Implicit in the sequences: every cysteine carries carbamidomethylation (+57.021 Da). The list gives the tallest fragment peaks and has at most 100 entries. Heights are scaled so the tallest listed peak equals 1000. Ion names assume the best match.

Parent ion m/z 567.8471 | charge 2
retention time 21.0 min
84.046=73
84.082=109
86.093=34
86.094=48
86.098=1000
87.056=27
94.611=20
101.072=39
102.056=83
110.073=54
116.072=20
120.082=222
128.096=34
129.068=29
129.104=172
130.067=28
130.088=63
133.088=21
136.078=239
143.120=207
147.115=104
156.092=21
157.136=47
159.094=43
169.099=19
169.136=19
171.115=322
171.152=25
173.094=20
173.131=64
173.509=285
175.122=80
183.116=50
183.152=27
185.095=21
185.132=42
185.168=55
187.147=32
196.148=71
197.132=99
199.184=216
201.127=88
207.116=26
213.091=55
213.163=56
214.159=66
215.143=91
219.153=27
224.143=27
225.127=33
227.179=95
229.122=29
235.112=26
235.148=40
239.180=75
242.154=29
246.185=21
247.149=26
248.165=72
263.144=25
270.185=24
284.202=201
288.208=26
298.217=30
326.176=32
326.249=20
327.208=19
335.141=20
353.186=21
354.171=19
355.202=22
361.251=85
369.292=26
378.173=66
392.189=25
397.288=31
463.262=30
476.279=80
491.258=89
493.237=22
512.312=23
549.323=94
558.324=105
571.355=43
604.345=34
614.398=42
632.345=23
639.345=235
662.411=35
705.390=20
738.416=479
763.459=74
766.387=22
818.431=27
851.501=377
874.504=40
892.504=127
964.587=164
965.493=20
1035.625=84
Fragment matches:
y1	147.115
y2	248.165
y3	361.251
y4	476.279
y5	639.345
y6	738.416
y7	851.501
y8	964.587
y9	1035.625
b2	171.115
b3	284.202
b4	397.288
y1-H2O	129.104
y1-NH3	130.088
a2	143.120
a4	369.292
int(AI-CO)	157.136
int(AI)	185.132
int(IV-CO)	185.168
int(IT-CO)	187.147
int(IT-H2O)	197.132
int(II-CO)	199.184
int(DI-CO)	201.127
int(IV)	213.163
int(IT)	215.143
int(II)	227.179
int(DI)	229.122
int(VY-CO)	235.148
int(VY)	263.144
int(AII)	298.217
int(IIV)	326.249
int(VYD)	378.173
int(YDI)	392.189
int(IVYD)	491.258
int(YDIT)	493.237
immonium K-NH3	84.082
immonium L/I	86.098
immonium Y	136.078
Proposed peptides:
1) VAIIVYDITK - confident, 99%
Modified residues: none
Theoretical neutral mass: 1133.6696 Da
Error: +8.8 ppm
Source protein: GTP-binding protein YPT6 (YPT6, Q99260)
Organism: Saccharomyces cerevisiae

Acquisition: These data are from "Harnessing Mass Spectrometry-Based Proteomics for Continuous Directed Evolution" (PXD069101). The sample material stems from Saccharomyces cerevisiae. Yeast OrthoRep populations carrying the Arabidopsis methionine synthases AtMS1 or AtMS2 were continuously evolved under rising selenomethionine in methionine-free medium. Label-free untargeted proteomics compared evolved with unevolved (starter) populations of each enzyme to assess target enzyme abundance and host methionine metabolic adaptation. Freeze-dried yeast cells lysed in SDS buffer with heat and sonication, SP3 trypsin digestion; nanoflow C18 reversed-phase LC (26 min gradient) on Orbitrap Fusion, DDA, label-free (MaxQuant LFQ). Protease used: trypsin. For these spectra the fragmentation method was HCD.